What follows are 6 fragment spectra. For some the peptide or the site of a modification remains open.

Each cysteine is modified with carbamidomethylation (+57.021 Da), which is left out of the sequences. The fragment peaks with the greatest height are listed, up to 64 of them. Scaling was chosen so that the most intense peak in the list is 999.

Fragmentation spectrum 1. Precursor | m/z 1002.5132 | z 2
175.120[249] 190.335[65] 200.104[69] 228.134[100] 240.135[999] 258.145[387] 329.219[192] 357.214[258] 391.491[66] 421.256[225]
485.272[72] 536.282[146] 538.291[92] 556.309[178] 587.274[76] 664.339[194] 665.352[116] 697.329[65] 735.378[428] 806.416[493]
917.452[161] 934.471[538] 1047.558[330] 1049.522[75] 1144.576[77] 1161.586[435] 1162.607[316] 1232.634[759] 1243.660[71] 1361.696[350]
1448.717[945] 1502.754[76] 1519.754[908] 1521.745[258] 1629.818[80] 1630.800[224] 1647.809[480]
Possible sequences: {"GSLVQASEANLQAAQDFVR": "confident"}
Formula: C85H138N26O30
Measured neutral mass: 2003.012 Da
Identified fragments:
m/z 175.120: y1
m/z 200.104: internal QA
m/z 228.134: internal VQ
m/z 240.135: b3-18
m/z 258.145: b3
m/z 329.219: a4
m/z 357.214: b4
m/z 421.256: y3
m/z 485.272: b5
m/z 536.282: y4
m/z 556.309: b6
m/z 664.339: y5
m/z 735.378: y6
m/z 806.416: y7
m/z 917.452: y8-17
m/z 934.471: y8
m/z 1047.558: y9
m/z 1144.576: y10-17
m/z 1232.634: y11
m/z 1448.717: y13
m/z 1519.754: y14
m/z 1647.809: y15

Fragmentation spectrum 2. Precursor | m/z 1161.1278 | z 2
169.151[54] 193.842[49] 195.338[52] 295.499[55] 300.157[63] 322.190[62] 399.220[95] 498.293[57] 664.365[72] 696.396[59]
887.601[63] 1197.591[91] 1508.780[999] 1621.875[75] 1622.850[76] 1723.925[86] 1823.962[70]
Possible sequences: {"LGEVVTTIPTIGFNVETVEFR": "probable"}
Formula: C106H169N25O33
Measured neutral mass: 2320.241 Da
Identified fragments:
m/z 300.157: b3
m/z 322.190: y2
m/z 399.220: b4
m/z 498.293: b5
m/z 1197.591: y10
m/z 1508.780: y13
m/z 1621.875: y14
m/z 1823.962: y16

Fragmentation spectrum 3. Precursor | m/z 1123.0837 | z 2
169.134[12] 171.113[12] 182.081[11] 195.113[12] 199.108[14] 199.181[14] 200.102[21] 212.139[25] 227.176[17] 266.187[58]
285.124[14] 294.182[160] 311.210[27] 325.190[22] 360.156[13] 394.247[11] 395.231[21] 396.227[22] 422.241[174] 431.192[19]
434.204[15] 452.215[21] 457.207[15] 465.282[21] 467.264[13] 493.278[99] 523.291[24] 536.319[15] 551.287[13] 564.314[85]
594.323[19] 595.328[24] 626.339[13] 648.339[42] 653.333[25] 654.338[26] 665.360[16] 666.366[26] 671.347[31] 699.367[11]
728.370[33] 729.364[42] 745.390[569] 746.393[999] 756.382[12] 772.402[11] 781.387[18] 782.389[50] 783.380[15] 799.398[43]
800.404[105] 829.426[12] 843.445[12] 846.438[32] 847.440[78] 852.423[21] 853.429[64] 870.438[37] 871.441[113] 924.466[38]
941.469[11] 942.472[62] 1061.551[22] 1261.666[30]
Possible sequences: {"IIVSEDNNVTVTNDGATILEK": "possible"}
Measured neutral mass: 2244.153 Da
Identified fragments:
m/z 199.181: a2
m/z 227.176: b2
m/z 729.364: y14-17^2
m/z 829.426: y8-17
m/z 852.423: y16^2
m/z 942.472: y9-18
m/z 1061.551: y10
m/z 1261.666: y12

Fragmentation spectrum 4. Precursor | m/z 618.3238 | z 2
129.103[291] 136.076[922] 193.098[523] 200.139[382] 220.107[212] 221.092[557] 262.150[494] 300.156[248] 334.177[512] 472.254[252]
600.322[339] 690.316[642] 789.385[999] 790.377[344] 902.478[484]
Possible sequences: {"GYLIVANAGDSR": "probable"}
Formula: C53H86N16O18
Measured neutral mass: 1234.633 Da
Identified fragments:
m/z 136.076: immonium Y
m/z 193.098: a2
m/z 221.092: b2
m/z 262.150: y2
m/z 334.177: b3
m/z 690.316: y7
m/z 789.385: y8
m/z 902.478: y9

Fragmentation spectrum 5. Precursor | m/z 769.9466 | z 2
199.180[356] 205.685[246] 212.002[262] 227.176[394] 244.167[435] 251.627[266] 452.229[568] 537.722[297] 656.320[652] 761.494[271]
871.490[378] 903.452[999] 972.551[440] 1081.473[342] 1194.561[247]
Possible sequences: {"LLEAQIATGGIIDPK": "possible"}
Measured neutral mass: 1537.879 Da
Identified fragments:
m/z 199.180: a2
m/z 227.176: b2
m/z 244.167: y2
m/z 871.490: y9

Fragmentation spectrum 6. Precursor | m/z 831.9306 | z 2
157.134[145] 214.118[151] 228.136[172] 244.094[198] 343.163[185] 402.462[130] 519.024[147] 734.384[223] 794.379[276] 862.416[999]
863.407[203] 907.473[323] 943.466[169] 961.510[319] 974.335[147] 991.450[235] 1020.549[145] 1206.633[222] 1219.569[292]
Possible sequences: {"NEVLM[Oxidation]VNIGSLSTGGR": "probable"}
Formula: C68H119N21O25S
Measured neutral mass: 1661.847 Da
Identified fragments:
m/z 244.094: b2
m/z 343.163: b3
m/z 734.384: y8
m/z 961.510: y10

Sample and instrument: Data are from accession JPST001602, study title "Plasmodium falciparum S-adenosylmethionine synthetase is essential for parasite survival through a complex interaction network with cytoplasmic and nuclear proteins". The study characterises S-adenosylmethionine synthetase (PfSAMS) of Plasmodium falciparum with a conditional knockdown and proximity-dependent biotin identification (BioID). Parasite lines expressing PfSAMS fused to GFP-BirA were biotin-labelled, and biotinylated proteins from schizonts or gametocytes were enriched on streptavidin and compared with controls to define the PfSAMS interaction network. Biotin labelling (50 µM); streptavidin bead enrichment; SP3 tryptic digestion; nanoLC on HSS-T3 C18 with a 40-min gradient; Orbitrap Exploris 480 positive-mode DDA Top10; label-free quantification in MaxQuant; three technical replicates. The protease here was trypsin. Fragmentation: HCD.